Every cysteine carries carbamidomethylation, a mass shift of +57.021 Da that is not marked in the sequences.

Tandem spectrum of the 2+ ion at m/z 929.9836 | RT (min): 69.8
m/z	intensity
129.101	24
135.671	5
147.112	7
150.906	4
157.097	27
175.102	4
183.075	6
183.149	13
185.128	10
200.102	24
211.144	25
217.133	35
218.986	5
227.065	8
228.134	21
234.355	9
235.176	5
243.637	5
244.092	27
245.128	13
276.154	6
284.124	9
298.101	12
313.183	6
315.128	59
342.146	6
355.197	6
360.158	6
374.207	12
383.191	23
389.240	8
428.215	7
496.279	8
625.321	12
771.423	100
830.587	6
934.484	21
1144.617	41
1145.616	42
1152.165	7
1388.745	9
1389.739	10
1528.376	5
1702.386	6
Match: [Carbamyl]-LAQDPFPLYPGEVLEK, probability 0.99
Elemental formula: C87H131N19O26
Precursor error: +0.7 ppm
Matched intensity: 61%
Protein: Major vault protein (MVP, Q14764)
Position in protein: 92-107
Species: Homo sapiens
Measured neutral mass: 1857.953 Da
Peak identities: y1 147.112; y2 276.154; y3 389.240; y7 771.423; y8 934.484; y10 1144.617; y12 1388.745; b1 157.097; b2 228.134; a1 129.101; int PGE 284.124; int AQD 315.128; int PLY 374.207; int PGEV 383.191; int PGEVLE 625.321; y10 isotope 1145.616; y12 isotope 1389.739

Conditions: organism=Homo sapiens. Sample conditions: material: lung tissue; clinical group: lung squamous cell carcinoma tumor; method: label-free LC-MS/MS, Q Exactive, basic reversed-phase fractionation; fraction: bRPLC fraction 09. Cleaved with trypsin. The data were collected using HCD fragmentation.